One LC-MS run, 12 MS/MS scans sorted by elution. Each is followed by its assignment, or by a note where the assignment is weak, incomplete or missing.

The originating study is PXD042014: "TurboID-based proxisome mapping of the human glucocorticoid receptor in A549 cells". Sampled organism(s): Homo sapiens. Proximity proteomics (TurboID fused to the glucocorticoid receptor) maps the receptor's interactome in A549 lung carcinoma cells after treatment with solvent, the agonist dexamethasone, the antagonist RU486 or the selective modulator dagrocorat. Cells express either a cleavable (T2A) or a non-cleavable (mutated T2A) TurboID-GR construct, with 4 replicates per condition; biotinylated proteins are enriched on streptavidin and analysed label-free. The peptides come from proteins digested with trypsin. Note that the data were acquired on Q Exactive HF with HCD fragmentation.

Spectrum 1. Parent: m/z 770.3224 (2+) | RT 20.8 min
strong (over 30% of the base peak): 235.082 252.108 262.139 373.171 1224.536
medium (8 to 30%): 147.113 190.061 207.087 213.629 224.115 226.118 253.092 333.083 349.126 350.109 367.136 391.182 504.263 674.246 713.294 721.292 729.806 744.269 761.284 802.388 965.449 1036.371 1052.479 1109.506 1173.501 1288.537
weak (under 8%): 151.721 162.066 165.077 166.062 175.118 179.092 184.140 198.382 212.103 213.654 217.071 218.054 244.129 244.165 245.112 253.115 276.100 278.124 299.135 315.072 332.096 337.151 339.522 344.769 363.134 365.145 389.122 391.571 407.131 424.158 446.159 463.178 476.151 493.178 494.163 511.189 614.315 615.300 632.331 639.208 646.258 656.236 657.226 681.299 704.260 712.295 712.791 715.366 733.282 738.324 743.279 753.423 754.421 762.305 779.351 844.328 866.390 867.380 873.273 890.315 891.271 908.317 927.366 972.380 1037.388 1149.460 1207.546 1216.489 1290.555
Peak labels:
147.11: y1
262.14: y2
391.18: y3
504.26: y4
632.33: y5
779.35: y6
866.39: y7
1173.50: y10
1288.54: y11
713.29: y12++
252.11: b2
367.14: b3
424.16: b4
511.19: b5
674.25: b6
761.28: b7
908.32: b8
1036.37: b9
1149.46: b10
244.13: y2-H2O
245.11: y2-NH3
373.17: y3-H2O
614.32: y5-H2O
615.30: y5-NH3
802.39: y7-CH4SO
965.45: y8-CH4SO
1109.51: y10-CH4SO
1224.54: y11-CH4SO
681.30: y12-CH4SO++
235.08: b2-NH3
349.13: b3-H2O
350.11: b3-NH3
407.13: b4-NH3
493.18: b5-H2O
494.16: b5-NH3
656.24: b6-H2O
657.23: b6-NH3
743.28: b7-H2O
744.27: b7-NH3
890.32: b8-H2O
972.38: b9-CH4SO
224.12: a2
646.26: a6
738.32: prec-CH4SO++
253.09: HD internal
276.10: M[Oxidation]Q internal
363.13: SM[Oxidation]Q internal
Suggested sequence: NHDGSYSM[Oxidation]QIEDK
Confidence in the match: almost certain, 99%
Modifications: oxidation on M8
Matched intensity: 70%
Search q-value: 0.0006
Peptide ends: one end was not made by the enzyme

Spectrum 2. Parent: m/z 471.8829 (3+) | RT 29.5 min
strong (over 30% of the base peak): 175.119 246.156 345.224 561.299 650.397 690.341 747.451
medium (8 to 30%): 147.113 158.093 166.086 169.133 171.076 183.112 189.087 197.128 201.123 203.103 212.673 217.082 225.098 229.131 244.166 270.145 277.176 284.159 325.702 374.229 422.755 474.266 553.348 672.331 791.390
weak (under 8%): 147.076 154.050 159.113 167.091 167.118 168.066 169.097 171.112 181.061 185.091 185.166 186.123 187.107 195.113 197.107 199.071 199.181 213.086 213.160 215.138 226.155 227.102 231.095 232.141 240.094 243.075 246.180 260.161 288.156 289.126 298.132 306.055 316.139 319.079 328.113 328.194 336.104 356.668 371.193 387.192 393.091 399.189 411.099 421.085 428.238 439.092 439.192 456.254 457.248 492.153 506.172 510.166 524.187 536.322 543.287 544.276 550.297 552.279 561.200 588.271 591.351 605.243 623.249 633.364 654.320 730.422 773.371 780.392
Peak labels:
175.12: y1
246.16: y2
345.22: y3
474.27: y4
561.30: y5
690.34: y6
791.39: y7
336.10: b2
524.19: b4
623.25: b5
158.09: y1-NH3
229.13: y2-NH3
328.19: y3-NH3
456.25: y4-H2O
543.29: y5-H2O
544.28: y5-NH3
672.33: y6-H2O
773.37: y7-H2O
387.19: y7-H2O++
506.17: b4-H2O
605.24: b5-H2O
270.15: TSV-H2O internal
288.16: TSV internal
393.09: C[Cysteinyl]TS-H2O internal
411.10: C[Cysteinyl]TS internal
510.17: C[Cysteinyl]TSV internal
Suggested sequence: LC[Cysteinyl]TSVTESEVAR
Confidence in the match: highly likely, 90%
Modifications: cysteinylation on C2
Matched intensity: 39%
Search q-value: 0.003

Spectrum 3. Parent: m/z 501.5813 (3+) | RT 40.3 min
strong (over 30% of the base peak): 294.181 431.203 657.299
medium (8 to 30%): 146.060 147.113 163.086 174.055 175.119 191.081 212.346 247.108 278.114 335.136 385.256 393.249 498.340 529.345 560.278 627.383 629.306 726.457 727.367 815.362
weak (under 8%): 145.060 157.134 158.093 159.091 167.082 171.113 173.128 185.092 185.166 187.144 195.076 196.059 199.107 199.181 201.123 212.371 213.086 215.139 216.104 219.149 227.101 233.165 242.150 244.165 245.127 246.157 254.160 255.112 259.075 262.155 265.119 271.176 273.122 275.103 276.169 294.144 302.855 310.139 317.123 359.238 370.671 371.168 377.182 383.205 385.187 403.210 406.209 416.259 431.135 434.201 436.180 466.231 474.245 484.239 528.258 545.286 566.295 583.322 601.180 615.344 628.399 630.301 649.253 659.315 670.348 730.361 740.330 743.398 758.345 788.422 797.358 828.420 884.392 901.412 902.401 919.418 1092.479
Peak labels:
147.11: y1
294.18: y2
393.25: y3
583.32: y4
670.35: y5
727.37: y6
828.42: y7
276.17: y2-H2O
566.30: y4-NH3
406.21: y7-NH3++
275.10: b2-H2O
431.20: b3-H2O
216.10: b3-H2O++
528.26: b4-H2O
657.30: b5-H2O
758.35: b6-H2O
815.36: b7-H2O
902.40: b8-H2O
1092.48: b9-H2O
265.12: a2
317.12: GSW[Trp->Kynurenin]-H2O internal
335.14: GSW[Trp->Kynurenin] internal
377.18: SW[Trp->Kynurenin]V internal
383.21: RPE internal
434.20: GSW[Trp->Kynurenin]V internal
436.18: TGSW[Trp->Kynurenin] internal
159.09: imm. W
Suggested sequence: EYRPETGSW[Trp->Kynurenin]VFK
Confidence in the match: highly likely, 90%
Modifications: oxidation to kynurenine on W9
Matched intensity: 42%
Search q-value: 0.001

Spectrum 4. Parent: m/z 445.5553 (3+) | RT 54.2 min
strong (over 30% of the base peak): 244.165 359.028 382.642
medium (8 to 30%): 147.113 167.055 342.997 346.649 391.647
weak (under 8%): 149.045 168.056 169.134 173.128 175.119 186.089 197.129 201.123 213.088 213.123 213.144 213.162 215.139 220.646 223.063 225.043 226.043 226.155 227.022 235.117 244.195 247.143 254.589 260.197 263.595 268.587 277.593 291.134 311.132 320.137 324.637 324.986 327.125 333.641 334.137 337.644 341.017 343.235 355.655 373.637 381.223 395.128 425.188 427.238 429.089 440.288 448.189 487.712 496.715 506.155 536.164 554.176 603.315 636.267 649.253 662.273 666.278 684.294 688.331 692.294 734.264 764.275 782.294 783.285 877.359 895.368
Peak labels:
147.11: y1
244.17: y2
343.24: y3
440.29: y4
220.65: y4++
603.32: y11++
554.18: b5
782.29: b7
895.37: b8
226.16: y2-H2O
536.16: b5-H2O
649.25: b6-H2O
764.28: b7-H2O
877.36: b8-H2O
Suggested sequence: EGSIEIDIPVPK with a calcium ion in place of two protons (+37.947 Da) (unlocalised)
Confidence in the match: highly likely, 90%

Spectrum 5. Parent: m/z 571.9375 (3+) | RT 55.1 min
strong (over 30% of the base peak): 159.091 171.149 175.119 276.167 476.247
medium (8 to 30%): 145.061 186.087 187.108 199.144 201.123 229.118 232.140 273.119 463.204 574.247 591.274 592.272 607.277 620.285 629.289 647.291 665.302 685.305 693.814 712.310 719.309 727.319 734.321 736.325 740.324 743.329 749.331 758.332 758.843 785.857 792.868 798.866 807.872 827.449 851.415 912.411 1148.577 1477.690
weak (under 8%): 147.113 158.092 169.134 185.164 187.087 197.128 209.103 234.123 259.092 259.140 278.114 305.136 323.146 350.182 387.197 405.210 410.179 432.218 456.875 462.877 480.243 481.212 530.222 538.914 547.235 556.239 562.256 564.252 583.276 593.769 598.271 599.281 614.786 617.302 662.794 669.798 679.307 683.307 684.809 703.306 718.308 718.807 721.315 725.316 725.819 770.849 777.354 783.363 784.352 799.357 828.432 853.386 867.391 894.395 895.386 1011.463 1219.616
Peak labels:
175.12: y1
276.17: y2
405.21: y3
476.25: y4
591.27: y5
851.42: y7
1219.62: y11
693.81: y12++
462.88: y12+++
758.33: y13++
807.87: y14++
538.91: y14+++
199.14: b2
158.09: y1-NH3
259.14: y2-NH3
387.20: y3-H2O
574.25: y5-NH3
684.81: y12-H2O++
685.31: y12-NH3++
749.33: y13-H2O++
798.87: y14-H2O++
799.36: y14-NH3++
171.15: a2
201.12: SI internal
229.12: VE internal
Suggested sequence: VVEEAPSIFLDAETR plus a calcium ion in place of two protons (+37.947 Da), site not determined
Confidence in the match: highly likely, 90%

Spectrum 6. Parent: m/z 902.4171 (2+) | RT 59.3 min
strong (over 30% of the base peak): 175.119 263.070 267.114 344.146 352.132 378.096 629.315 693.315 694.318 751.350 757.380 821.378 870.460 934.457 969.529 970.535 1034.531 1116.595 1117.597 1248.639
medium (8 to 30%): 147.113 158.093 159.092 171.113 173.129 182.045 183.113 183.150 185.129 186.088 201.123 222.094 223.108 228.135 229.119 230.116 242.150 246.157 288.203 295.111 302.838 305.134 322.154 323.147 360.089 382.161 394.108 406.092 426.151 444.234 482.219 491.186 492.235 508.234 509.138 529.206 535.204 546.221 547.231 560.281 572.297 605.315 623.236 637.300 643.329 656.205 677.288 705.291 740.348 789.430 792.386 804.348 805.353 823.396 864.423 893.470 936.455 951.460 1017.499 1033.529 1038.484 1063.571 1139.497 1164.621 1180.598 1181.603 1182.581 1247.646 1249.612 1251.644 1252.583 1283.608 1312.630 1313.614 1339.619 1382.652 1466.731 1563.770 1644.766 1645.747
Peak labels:
147.11: y1
492.24: y4
605.32: y5
789.43: y7
1139.50: y9
1252.58: y10
1339.62: y11
295.11: b2
352.13: b3
1312.63: b11
267.11: a2
Suggested sequence: MYGISLC[Cysteinyl]QAILDETK
Confidence in the match: about even, 40%

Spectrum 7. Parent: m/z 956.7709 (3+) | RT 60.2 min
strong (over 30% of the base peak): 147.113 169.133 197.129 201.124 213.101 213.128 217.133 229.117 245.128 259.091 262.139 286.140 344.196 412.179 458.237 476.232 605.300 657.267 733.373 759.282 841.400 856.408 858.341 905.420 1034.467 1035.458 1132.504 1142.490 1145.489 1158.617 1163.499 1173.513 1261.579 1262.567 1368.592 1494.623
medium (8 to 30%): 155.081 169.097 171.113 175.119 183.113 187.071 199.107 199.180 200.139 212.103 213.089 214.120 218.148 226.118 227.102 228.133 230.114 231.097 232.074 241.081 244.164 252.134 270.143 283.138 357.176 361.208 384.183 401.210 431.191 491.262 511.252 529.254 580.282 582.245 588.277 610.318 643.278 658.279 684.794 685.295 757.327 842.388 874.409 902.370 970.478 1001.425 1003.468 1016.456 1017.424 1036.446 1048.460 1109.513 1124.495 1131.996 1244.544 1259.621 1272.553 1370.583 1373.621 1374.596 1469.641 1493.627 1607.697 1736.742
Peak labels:
147.11: y1
262.14: y2
361.21: y3
476.23: y4
733.37: y6
905.42: y8
1034.47: y9
1163.50: y10
1262.57: y11
1493.63: y13
245.13: b2
344.20: b3
491.26: b4
605.30: b5
1261.58: b11
1132.00: b20++
1016.46: y9-H2O
1017.42: y9-NH3
1145.49: y10-H2O
1373.62: y12-NH3
588.28: b5-NH3
1244.54: b11-NH3
217.13: a2
252.13: PAT-H2O internal
270.14: PAT internal
283.14: NPA internal
357.18: QVE internal
458.24: PVFN internal
657.27: PATEEE internal
1132.50: b20++ isotope
1494.62: y13 isotope
Suggested sequence: FPVFNPATEEELCQVEEGDKEDVDK with an M+1 precursor
Confidence in the match: highly likely, 85%
Not ruled out: FPVFNPATEEELCQ[Deamidated]VEEGDKEDVDK (less likely, 15%)
The extra dalton could be deamidation or an isotope peak.
Modifications: none
Matched intensity: 39%
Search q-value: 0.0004

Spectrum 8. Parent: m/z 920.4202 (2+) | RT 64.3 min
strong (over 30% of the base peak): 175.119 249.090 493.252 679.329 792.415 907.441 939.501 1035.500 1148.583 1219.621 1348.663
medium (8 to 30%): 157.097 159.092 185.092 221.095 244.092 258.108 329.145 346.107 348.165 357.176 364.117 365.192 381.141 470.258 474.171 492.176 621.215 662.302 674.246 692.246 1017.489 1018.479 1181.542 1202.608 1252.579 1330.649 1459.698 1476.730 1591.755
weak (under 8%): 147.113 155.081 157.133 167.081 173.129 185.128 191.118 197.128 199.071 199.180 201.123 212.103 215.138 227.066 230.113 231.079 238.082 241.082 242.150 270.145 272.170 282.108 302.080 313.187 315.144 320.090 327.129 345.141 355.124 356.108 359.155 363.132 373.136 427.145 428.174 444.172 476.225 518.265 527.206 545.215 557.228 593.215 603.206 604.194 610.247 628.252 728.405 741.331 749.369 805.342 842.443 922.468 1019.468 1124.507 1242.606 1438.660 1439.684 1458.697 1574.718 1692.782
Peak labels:
175.12: y1
365.19: y2
493.25: y3
679.33: y4
792.42: y5
907.44: y6
1035.50: y7
1148.58: y8
1219.62: y9
1348.66: y10
1476.73: y11
1591.76: y12
1692.78: y13
249.09: b2
364.12: b3
492.18: b4
621.22: b5
805.34: b7
348.17: y2-NH3
476.23: y3-NH3
662.30: y4-NH3
1017.49: y7-H2O
1018.48: y7-NH3
1330.65: y10-H2O
1458.70: y11-H2O
1459.70: y11-NH3
1574.72: y12-NH3
185.09: b2-CH4SO
231.08: b2-H2O
346.11: b3-H2O
428.17: b4-CH4SO
603.21: b5-H2O
604.19: b5-NH3
628.25: b6-CH4SO
674.25: b6-H2O
221.10: a2
157.13: AI-CO internal
185.13: AI internal
230.11: QE-CO internal
242.15: IQ internal
244.09: DQ internal
258.11: QE internal
313.19: AIQ internal
315.14: WQ internal
327.13: TDQ-H2O internal
329.15: QEA internal
345.14: TDQ internal
355.12: DQE-H2O internal
357.18: IQD internal
373.14: DQE internal
444.17: DQEA internal
470.26: IQDL internal
159.09: imm. W
Suggested sequence: M[Oxidation]TDQEAIQDLWQW[Trp->Kynurenin]R
Confidence in the match: highly likely, 90%
Modifications: oxidation on M1 and oxidation to kynurenine on W13
Matched intensity: 73%
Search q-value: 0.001

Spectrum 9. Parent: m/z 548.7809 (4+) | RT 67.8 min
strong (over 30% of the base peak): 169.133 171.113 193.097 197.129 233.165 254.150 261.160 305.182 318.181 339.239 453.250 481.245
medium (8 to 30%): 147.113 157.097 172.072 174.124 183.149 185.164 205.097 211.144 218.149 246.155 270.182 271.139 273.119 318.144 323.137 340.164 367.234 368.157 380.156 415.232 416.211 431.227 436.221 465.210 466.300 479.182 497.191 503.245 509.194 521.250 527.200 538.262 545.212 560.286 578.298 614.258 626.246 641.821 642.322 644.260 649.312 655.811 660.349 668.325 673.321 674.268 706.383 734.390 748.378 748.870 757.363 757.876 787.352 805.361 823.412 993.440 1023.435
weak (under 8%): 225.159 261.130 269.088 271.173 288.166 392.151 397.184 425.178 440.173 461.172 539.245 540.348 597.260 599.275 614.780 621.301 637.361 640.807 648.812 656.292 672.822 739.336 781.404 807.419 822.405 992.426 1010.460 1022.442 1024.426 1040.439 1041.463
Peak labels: none
Suggested sequence: unknown

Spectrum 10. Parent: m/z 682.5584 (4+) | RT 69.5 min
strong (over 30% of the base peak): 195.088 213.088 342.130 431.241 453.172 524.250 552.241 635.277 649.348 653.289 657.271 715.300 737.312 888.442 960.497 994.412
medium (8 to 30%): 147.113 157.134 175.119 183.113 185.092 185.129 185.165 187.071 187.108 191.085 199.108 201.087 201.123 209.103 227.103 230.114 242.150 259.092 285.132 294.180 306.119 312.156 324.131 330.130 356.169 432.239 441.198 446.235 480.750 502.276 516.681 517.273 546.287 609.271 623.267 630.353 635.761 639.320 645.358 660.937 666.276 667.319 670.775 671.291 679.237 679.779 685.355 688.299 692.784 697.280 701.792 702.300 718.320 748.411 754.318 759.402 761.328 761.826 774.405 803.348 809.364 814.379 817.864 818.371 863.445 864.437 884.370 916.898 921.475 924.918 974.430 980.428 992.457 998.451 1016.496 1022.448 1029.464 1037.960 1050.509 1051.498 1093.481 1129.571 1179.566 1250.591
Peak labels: none
Suggested sequence: not identified

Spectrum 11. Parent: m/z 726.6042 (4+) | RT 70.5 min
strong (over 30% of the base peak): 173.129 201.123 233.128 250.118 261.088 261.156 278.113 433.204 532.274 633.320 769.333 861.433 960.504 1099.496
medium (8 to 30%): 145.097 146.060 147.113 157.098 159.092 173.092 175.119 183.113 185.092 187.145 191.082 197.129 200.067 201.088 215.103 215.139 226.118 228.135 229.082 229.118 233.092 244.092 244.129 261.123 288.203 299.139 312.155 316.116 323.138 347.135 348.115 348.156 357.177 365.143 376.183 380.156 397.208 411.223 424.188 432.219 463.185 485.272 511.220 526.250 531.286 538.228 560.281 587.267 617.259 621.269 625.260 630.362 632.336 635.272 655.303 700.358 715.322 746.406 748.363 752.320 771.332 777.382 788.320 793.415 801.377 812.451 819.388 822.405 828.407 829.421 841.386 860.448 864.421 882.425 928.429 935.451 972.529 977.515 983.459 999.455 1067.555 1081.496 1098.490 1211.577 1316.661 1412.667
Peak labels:
147.11: y1
261.16: y2
376.18: y3
433.20: y4
532.27: y5
633.32: y6
746.41: y7
861.43: y8
960.50: y9
1316.66: y12
278.11: b2
365.14: b3
625.26: b5
788.32: b6
244.13: y2-NH3
261.09: b2-NH3
347.14: b3-H2O
348.12: b3-NH3
1098.49: b9-H2O
250.12: a2
348.16: YSP internal
357.18: DQI internal
424.19: PYY internal
485.27: LKDQ internal
511.22: YSPY internal
538.23: PYYN internal
Suggested sequence: NYSPYYNTIDDLKDQIVDLTVGN[Deamidated]NK
Confidence in the match: highly likely, 95%
Modifications: deamidation on N23
Matched intensity: 42%
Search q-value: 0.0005

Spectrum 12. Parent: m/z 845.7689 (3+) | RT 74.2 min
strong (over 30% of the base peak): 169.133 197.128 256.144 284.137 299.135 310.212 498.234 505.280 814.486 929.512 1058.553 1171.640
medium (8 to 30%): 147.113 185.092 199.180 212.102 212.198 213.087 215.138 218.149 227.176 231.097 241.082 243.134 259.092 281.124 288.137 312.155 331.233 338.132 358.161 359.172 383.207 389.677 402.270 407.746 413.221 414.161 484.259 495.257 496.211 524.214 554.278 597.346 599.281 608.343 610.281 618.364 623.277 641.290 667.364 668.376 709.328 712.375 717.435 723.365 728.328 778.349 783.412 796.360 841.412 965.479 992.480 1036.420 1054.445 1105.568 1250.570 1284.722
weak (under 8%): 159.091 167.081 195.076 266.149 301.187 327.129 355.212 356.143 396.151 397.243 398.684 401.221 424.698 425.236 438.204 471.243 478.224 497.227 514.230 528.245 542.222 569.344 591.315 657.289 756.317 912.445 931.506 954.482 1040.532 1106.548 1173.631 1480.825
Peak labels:
147.11: y1
218.15: y2
331.23: y3
402.27: y4
505.28: y5
618.36: y6
717.44: y7
814.49: y8
407.75: y8++
929.51: y9
1058.55: y10
1171.64: y11
1284.72: y12
1480.83: y14
259.09: b2
356.14: b3
542.22: b4
641.29: b5
756.32: b6
1054.45: b9
1250.57: b11
1040.53: y10-H2O
241.08: b2-H2O
338.13: b3-H2O
524.21: b4-H2O
623.28: b5-H2O
231.10: a2
514.23: a4
728.33: a6
281.12: PNS-H2O internal
288.14: LCA internal
299.14: PNS internal
310.21: PVL internal
312.16: VDP internal
327.13: DPN internal
358.16: LED internal
359.17: CALA internal
383.21: PWV internal
397.24: SPVL internal
401.22: LCAL internal
413.22: PVLC internal
414.16: DPNS internal
425.24: DPVL internal
471.24: LLED internal
484.26: PVLCA internal
495.26: PNSPV internal
498.23: PWVD internal
597.35: PVLCAL internal
608.34: PNSPVL internal
667.36: PVLLED internal
709.33: PWVDPN internal
159.09: imm. W
Suggested sequence: EEPWVDPNSPVLLEDPVLCALAK with an M+1 precursor
Confidence in the match: almost certain, 99%
Modifications: none
Matched intensity: 59%
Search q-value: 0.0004